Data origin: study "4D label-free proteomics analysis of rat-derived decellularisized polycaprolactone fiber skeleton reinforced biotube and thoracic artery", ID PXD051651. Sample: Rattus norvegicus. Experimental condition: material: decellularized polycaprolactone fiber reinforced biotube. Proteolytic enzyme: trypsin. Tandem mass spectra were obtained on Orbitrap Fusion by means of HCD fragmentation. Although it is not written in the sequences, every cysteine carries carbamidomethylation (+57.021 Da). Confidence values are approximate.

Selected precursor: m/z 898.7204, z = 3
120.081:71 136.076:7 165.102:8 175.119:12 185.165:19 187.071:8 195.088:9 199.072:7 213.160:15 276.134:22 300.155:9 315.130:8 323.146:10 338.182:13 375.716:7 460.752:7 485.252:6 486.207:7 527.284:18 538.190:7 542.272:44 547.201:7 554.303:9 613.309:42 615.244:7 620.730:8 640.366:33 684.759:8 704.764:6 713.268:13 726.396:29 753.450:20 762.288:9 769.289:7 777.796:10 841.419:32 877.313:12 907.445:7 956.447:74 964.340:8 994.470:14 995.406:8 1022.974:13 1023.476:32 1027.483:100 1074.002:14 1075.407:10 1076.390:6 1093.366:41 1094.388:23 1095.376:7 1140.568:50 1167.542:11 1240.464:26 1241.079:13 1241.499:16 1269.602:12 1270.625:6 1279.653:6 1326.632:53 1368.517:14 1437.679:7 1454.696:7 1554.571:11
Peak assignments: 120.08 is immonium F, 136.08 is immonium Y, 175.12 is y1, 187.07 is int. GE, 195.09 is b2, 276.13 is int. FQ, 300.16 is int. GEL, 315.13 is int. QGE, 323.15 is b3, 338.18 is y2, 485.25 is y3, 486.21 is b4, 538.19 is b9-H2O^2, 542.27 is y4, 547.20 is b9^2, 613.31 is y5, 615.24 is b5, 620.73 is b10^2, 684.76 is b11^2, 704.76 is b12-NH3^2, 713.27 is b12^2, 726.40 is y6, 762.29 is b6, 769.29 is b13-NH3^2, 777.80 is b13^2, 841.42 is y7, 877.31 is b7, 956.45 is y8, 964.34 is b8, 1027.48 is y9, 1140.57 is y10, 1240.46 is b10, 1269.60 is y11, 1326.63 is y12, 1368.52 is b11, 1437.68 is y13-NH3, 1454.70 is y13, 1554.57 is b13
Assignment: GHQYEM(+15.99)DSEFQGELADDLAGFYR
Match confidence: very strong
Other contenders: none
PTMs: oxidation on M6; Monoisotopic mass: 2693.1340 Da; Error: +2.0 ppm; Matched intensity: 68%; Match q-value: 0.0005